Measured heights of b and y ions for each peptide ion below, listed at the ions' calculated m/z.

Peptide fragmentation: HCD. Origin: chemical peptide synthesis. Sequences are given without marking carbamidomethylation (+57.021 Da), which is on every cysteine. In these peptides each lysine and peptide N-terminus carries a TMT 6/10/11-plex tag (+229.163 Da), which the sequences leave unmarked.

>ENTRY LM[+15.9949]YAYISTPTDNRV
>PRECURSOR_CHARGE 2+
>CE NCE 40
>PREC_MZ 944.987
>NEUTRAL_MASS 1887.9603
   Product m/z  INTENSITY [%]          label
--------------------------------------------
       274.187            5.0             y2
       343.254           50.0             b1
       388.230          100.0             y3
       490.290           12.0             b2
       503.257            4.0             y4
       604.305            2.0             y5
       653.353            7.0             b3
       701.358           22.0             y6
       724.390            8.0             b4
       802.405            5.0             y7
       887.453            9.0             b5
       889.437            9.0             y8
      1000.538            3.0             b6
      1002.521            6.0             y9
      1165.585            6.0            y10
      1236.622            5.0            y11
      1399.685            4.0            y12

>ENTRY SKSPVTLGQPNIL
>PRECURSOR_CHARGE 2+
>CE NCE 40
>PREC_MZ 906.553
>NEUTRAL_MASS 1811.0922
   Product m/z  INTENSITY [%]          label
--------------------------------------------
       132.102            2.0             y1
       245.186            5.0             y2
       317.202            7.0             b1
       359.229            1.0             y3
       456.282           12.0             y4
       529.834          100.0           b6++
       586.376           36.0           b7++
       614.887           60.0           b8++
       674.460           29.0             b2
       678.916           42.0           b9++
       761.492           38.0             b3
       784.464            3.0          b11++
       858.545            3.0             b4
       957.613           21.0             b5
      1058.661           21.0             b6
      1171.745           11.0             b7
      1228.767           20.0             b8
      1356.825           12.0             b9

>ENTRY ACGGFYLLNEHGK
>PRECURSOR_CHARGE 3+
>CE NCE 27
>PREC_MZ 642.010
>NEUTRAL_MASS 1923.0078
   Product m/z  INTENSITY [%]          label
--------------------------------------------
       285.682           84.0           y3++
       301.207            5.0             b1
       350.203           19.0           y4++
       376.276           13.0             y1
       407.224           41.0           y5++
       433.297          100.0             y2
       461.238            2.0             b2
       463.766           28.0           y6++
       518.259            1.0             b3
       520.309           10.0           y7++
       570.356           67.0             y3
       575.281            6.0             b4
       601.840            3.0           y8++
       699.399           24.0             y4
       722.349           32.0             b5
       746.366           25.0          b11++
       774.877            5.0          b12++
       812.411            5.0          y12++
       813.442           39.0             y5
       885.413           55.0             b6
       926.526           11.0             y6
       998.497           39.0             b7
      1039.610            2.0             y7
      1111.581           16.0             b8
      1225.624            6.0             b9
      1354.666           16.0            b10

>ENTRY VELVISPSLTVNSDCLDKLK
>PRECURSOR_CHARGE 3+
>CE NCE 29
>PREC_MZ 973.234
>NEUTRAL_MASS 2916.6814
   Product m/z  INTENSITY [%]          label
--------------------------------------------
       329.239           32.0             b1
       376.276           32.0             y1
       423.812          100.0           y3++
       458.281           39.0             b2
       481.326            5.0           y4++
       489.360           15.0             y2
       537.868            2.0           y5++
       571.365           53.0             b3
       617.883           72.0           y6++
       670.434           85.0             b4
       675.397            8.0           y7++
       718.913           13.0           y8++
       775.934           22.0           y9++
       783.518           78.0             b5
       825.468           12.0          y10++
       846.618           24.0             y3
       870.550           79.0             b6
       875.992           12.0          y11++
       932.534            9.0          y12++
       961.645           13.0             y4
       976.050            5.0          y13++
      1024.577           76.0          y14++
      1054.635           10.0             b8
      1068.093           66.0          y15++
      1074.729            7.0             y5
      1124.635           50.0          y16++
      1167.719           11.0             b9
      1174.169           25.0          y17++
      1215.172            9.0          b18++
      1230.711           16.0          y18++
      1234.759           14.0             y6
      1268.766           10.0            b10
      1271.714           13.0          b19++
      1295.232           19.0          y19++
      1349.786           14.0             y7
      1367.835            4.0            b11
      1436.818           18.0             y8
      1481.878            4.0            b12
      1550.861           29.0             y9
      1649.930           12.0            y10
      1683.937           13.0            b14
      1750.977            9.0            y11

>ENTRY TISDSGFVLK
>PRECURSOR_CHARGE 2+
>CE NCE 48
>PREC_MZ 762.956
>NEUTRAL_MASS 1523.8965
   Product m/z  INTENSITY [%]          label
--------------------------------------------
       331.218          100.0             b1
       376.276           54.0             y1
       444.302           23.0             b2
       489.360           25.0             y2
       531.334           10.0             b3
       588.428            8.0             y3
       646.361           37.0             b4
       733.393           11.0             b5
       735.497            3.0             y4
       790.414           24.0             b6
       792.518            2.0             y5
       879.550            4.0             y6
       937.483           14.0             b7
      1036.551            3.0             b8
      1081.609            1.0             y8

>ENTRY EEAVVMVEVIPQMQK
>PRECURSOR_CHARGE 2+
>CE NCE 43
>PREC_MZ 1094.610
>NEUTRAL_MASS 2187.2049
   Product m/z  INTENSITY [%]          label
--------------------------------------------
       359.213           39.0             b1
       376.276           35.0             y1
       488.255           81.0             b2
       504.334           16.0             y2
       559.292          100.0             b3
       635.375           15.0             y3
       658.361           76.0             b4
       757.429           50.0             b5
       763.433            4.0             y4
       860.486           30.0             y5
       888.470           23.0             b6
       973.570            2.0             y6
       987.538            8.0             b7
      1116.581           10.0             b8
      1215.649            1.0             b9

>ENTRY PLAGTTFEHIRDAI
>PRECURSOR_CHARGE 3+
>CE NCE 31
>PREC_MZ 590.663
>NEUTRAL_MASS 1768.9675
   Product m/z  INTENSITY [%]          label
--------------------------------------------
       132.102           19.0             y1
       203.139            6.0             y2
       362.709           88.0           y6++
       427.230           23.0           y7++
       440.307           19.0             b2
       474.267           55.0             y4
       500.764           38.0           y8++
       511.344           23.0             b3
       551.288           27.0           y9++
       568.366           37.0             b4
       587.351           78.0             y5
       592.319           49.0           b9++
       669.413           47.0             b5
       724.410          100.0             y6
       726.912           10.0          b11++
       770.461           67.0             b6
       784.425           17.0          b12++
       819.944           17.0          b13++
       853.453           60.0             y7
       917.529           16.0             b7
      1000.521           32.0             y8
      1046.572           33.0             b8

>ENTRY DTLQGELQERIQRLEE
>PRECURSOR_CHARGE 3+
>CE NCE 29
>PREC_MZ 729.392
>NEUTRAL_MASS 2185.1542
   Product m/z  INTENSITY [%]          label
--------------------------------------------
       148.060           11.9             y1
       277.103            1.7             y2
       345.197           23.7             b1
       446.245           11.9             b2
       472.270           42.4           y7++
       546.288            8.5             y4
       559.329           23.7             b3
       657.362          100.0          y10++
       674.347           11.9             y5
       687.387           27.1             b4
       700.373           22.0          b10++
       744.409           16.9             b5
       750.394           13.6          y12++
       787.431           15.3             y6
       870.966           10.2          y14++
       873.452           59.3             b6
       921.489           28.8          y15++
       986.536           10.2             b7
      1243.637            6.8             b9

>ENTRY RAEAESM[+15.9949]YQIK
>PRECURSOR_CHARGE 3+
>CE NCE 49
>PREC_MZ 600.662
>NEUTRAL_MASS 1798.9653
   Product m/z  INTENSITY [%]          label
--------------------------------------------
       193.639            9.0           b1++
       229.158            2.0           b2++
       293.679           38.0           b3++
       329.198           10.0           b4++
       376.276          100.0             y1
       386.271           16.0             b1
       393.719           40.0           b5++
       437.235           31.0           b6++
       457.308            3.0             b2
       464.262            2.0           y5++
       489.360           48.0             y2
       510.753            2.0           b7++
       586.351           15.0             b3
       617.418           11.0             y3
       657.388            8.0             b4
       780.482            4.0             y4
       786.431           15.0             b5
       873.463           12.0             b6

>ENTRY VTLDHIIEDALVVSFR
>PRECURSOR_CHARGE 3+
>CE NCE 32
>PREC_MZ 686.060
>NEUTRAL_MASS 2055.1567
   Product m/z  INTENSITY [%]          label
--------------------------------------------
       175.119            3.0             y1
       322.187            2.0             y2
       398.232          100.0           b5++
       409.219            4.0             y3
       430.286            1.0             b2
       454.774           30.0           b6++
       508.288            7.0             y4
       511.316           10.0           b7++
       543.370            2.0             b3
       575.837            7.0           b8++
       607.356           12.0             y5
       633.351           17.0           b9++
       658.397           46.0             b4
       668.869           14.0          b10++
       699.891            1.0          y12++
       720.440            9.0             y6
       725.411            4.0          b11++
       774.945            1.0          b12++
       791.477           12.0             y7
       795.456           24.0             b5
       906.504           16.0             y8
      1035.547           28.0             y9
      1148.631           39.0            y10
      1261.715            5.0            y11

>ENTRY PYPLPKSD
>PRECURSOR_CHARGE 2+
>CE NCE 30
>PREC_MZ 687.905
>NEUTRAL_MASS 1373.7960
   Product m/z  INTENSITY [%]          label
--------------------------------------------
       490.286          100.0             b2
       577.871           25.0           b6++
       621.387           50.0           b7++
       675.387          100.0             y4
       700.423           50.0             b4
       885.524           75.0             y6

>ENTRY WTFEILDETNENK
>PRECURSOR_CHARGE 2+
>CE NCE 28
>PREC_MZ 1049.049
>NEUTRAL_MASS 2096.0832
   Product m/z  INTENSITY [%]          label
--------------------------------------------
       416.250          100.0             b1
       793.408          100.0             b4
       906.492          100.0             b5
       963.494          100.0             y6
      1019.576           50.0             b6
      1078.521           50.0             y7
      1134.603          100.0             b7
      1191.605           50.0             y8

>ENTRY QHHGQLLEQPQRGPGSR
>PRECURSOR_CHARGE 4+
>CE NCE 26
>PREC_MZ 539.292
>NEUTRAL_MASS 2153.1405
   Product m/z  INTENSITY [%]          label
--------------------------------------------
       175.119            6.0             y1
       248.147            2.0           b2++
       316.677           23.0           b3++
       345.188           24.0           b4++
       358.229           14.0             b1
       409.217           34.0           b5++
       416.225            3.0             y4
       427.733            6.0           y8++
       465.759           19.0           b6++
       473.247            7.0             y5
       491.762           21.0           y9++
       495.288           69.0             b2
       522.301            7.0           b7++
       553.961           56.0         y15+++
       556.284           15.0          y10++
       561.308            2.0         b12+++
       580.315            1.0         b13+++
       586.822           12.0           b8++
       599.647            2.0         y16+++
       612.826           33.0          y11++
       632.347            6.0             b3
       650.852            6.0           b9++
       660.684            2.0         b16+++
       669.368           38.0          y12++
       689.368            3.0             b4
       733.397           25.0          y13++
       761.908          100.0          y14++
       763.407            4.0          b11++
       830.437            5.0          y15++

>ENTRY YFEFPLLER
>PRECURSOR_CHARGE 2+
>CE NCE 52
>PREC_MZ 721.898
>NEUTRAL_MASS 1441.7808
   Product m/z  INTENSITY [%]          label
--------------------------------------------
       175.119           83.0             y1
       304.162            9.0             y2
       393.234           76.0             b1
       417.246            6.0             y3
       530.330            2.0             y4
       540.302           51.0             b2
       627.382            8.0             y5
       669.345          100.0             b3
       774.451            4.0             y6
       816.413           19.0             b4
       913.466            2.0             b5